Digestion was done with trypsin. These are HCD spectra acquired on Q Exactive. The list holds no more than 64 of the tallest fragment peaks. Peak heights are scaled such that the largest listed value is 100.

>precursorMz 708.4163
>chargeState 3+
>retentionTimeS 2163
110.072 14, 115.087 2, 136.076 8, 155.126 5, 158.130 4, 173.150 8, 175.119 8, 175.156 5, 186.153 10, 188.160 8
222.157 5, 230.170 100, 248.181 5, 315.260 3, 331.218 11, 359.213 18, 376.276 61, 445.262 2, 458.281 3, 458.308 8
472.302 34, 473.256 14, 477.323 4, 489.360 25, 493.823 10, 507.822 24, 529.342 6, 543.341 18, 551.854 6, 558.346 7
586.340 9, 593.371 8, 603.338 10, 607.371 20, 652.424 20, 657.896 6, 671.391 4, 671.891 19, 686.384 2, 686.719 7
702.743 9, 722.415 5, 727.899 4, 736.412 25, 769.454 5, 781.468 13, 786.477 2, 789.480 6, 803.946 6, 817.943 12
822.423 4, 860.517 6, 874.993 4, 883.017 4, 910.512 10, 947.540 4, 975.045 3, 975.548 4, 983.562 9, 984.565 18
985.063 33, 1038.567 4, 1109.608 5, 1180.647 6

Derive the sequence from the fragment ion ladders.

With m/z 708.4163 and charge 3+, the precursor has a neutral mass of 2122.227 Da.

y ions, from the C-terminus, starting at water plus a proton (19.018):
y1 376.276: +357.258 = K(+229.16)
y2 489.360: +113.084 = L/I
y3 652.424: +163.064 = Y
y4 781.468: +129.044 = E
y5 910.512: +129.044 = E
y6 1038.567: +128.055 = Q
y7 1109.608: +71.041 = A
y8 1180.647: +71.039 = A
From the final y ion to the full peptide (MH+): 942.59 = a gap of unknown composition

b series read N-terminus first; origin at a proton (1.007):
b1 359.213: +358.206 = E with the terminal +229.16
b2 473.256: +114.043 = N
b3 586.340: +113.084 = L/I

Across the two ladders, b 586.340 to the complement of y 1180.647: 357.25 = K(+229.16)

Peptide matched to the spectrum: [+229.1629]-ENLK[+229.1629]AAQEEYIK[+229.1629], computed mass 2122.224 Da. These steps cannot tell L from I.

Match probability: 0.99
Annotated peaks: 376.28 = y1 | 489.36 = y2 | 652.42 = y3 | 781.47 = y4 | 910.51 = y5 | 1038.57 = y6 | 1109.61 = y7 | 1180.65 = y8 | 769.45 = y9 2+ | 883.02 = y11 2+ | 359.21 = b1 | 473.26 = b2 | 586.34 = b3 | 472.30 = b4 2+ | 507.82 = b5 2+ | 543.34 = b6 2+ | 607.37 = b7 2+ | 671.89 = b8 2+ | 736.41 = b9 2+ | 817.94 = b10 2+ | 727.90 = b9-NH3 2+ | 331.22 = a1 | 445.26 = a2 | 558.35 = a3 | 702.74 = prec-NH3 3+ | 136.08 = imm Y | 230.17 = intact tag